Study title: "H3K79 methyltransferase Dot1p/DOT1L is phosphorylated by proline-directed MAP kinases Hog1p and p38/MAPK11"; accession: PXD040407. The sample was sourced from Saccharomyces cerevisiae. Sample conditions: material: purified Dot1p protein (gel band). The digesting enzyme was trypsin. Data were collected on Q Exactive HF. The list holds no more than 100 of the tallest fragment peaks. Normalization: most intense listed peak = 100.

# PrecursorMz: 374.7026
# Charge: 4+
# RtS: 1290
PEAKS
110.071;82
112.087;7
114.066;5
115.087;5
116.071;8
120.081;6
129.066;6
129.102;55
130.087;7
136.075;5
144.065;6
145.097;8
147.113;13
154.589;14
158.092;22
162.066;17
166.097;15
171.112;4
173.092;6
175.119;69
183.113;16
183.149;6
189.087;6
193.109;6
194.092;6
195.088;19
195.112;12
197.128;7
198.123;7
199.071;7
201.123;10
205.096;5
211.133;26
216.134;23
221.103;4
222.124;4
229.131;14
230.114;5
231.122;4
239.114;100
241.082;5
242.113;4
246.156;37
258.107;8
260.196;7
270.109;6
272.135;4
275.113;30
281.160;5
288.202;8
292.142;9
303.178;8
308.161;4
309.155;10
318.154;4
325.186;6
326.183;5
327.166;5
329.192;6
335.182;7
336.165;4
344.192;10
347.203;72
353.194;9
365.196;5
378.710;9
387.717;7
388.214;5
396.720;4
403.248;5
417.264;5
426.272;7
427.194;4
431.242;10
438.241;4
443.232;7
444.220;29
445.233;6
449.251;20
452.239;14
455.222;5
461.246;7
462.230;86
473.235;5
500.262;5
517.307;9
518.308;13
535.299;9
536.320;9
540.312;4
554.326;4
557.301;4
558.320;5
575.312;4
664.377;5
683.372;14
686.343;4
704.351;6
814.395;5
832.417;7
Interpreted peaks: {"175.119": "y1+", "246.156": "y2+", "347.203": "y3+", "462.230": "y4+", "575.312": "y5+", "704.351": "y6+", "832.417": "y7+", "239.114": "b2+", "336.165": "b3+", "449.251": "b4+", "664.377": "b6+", "396.720": "b7++", "461.246": "b8++", "158.092": "y1-NH3+", "229.131": "y2-NH3+", "329.192": "y3-H2O+", "444.220": "y4-H2O+", "557.301": "y5-H2O+", "686.343": "y6-H2O+", "814.395": "y7-H2O+", "221.103": "b2-H2O+", "318.154": "b3-H2O+", "431.242": "b4-H2O+", "387.717": "b7-H2O++", "388.214": "b7-NH3++", "452.239": "b8-H2O++", "145.097": "int. TA-CO", "173.092": "int. TA", "183.113": "int. IS-H2O", "198.123": "int. SK-H2O", "201.123": "int. IS", "216.134": "int. SK", "230.114": "int. QE-CO", "258.107": "int. QE", "326.183": "int. SKQ-H2O", "344.192": "int. SKQ", "426.272": "int. PISK", "473.235": "int. SKQE", "554.326": "int. PISKQ", "683.372": "int. PISKQE", "110.071": "Imm-H", "112.087": "Imm-R-NH3"}
Proposed peptides: {"HTPISKQEIDTAR": "confident"}
Modifications: none; Formula: C63H106N20O22; Calculated mass: 1494.7791 Da; Bond coverage: 10 of 12; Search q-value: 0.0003; Protein: Histone-lysine N-methyltransferase, H3 lysine-79 specific (DOT1, Q04089); Organism: Saccharomyces cerevisiae; Neutral mass: 1494.781 Da